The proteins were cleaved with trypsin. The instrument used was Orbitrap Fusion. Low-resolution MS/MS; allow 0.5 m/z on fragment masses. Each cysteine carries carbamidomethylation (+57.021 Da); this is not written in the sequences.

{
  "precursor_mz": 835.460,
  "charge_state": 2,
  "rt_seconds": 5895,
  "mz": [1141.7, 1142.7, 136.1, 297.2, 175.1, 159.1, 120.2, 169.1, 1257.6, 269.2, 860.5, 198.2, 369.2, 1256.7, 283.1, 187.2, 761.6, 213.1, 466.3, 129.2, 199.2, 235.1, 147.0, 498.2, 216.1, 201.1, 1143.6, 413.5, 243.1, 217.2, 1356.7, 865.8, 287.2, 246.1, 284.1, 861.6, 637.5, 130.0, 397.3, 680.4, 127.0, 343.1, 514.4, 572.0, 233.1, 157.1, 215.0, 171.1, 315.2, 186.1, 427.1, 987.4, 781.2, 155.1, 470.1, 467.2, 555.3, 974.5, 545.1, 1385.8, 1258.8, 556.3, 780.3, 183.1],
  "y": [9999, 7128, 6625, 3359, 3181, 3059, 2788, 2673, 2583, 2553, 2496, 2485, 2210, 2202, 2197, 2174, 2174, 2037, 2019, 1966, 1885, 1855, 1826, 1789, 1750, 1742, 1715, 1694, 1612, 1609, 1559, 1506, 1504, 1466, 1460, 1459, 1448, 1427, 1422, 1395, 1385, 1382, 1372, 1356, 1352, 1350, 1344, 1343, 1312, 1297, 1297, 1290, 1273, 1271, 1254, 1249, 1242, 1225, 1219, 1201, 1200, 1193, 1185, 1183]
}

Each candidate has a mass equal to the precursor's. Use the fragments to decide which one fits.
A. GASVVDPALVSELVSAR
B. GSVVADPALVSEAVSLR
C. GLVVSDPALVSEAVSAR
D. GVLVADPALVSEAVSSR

A, peptide GASVVDPALVSELVSAR. Matches among the b and y ions: 10 for A, 7 for B, 5 for C and 4 for D.

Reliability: secure, 99%
Interpreted peaks: 129.2 b(2)+; 157.1 y(1)-H2O+; 175.1 y(1)+; 198.2 b(3)-H2O+; 216.1 b(3)+; 246.1 y(2)+; 287.2 a(4)+; 297.2 b(4)-H2O+; 315.2 b(4)+; 761.6 y(7)+; 860.5 y(8)+; 861.6 y(8)+ M+1; 1141.7 y(11)+; 1142.7 y(11)+ M+1; 1256.7 y(12)+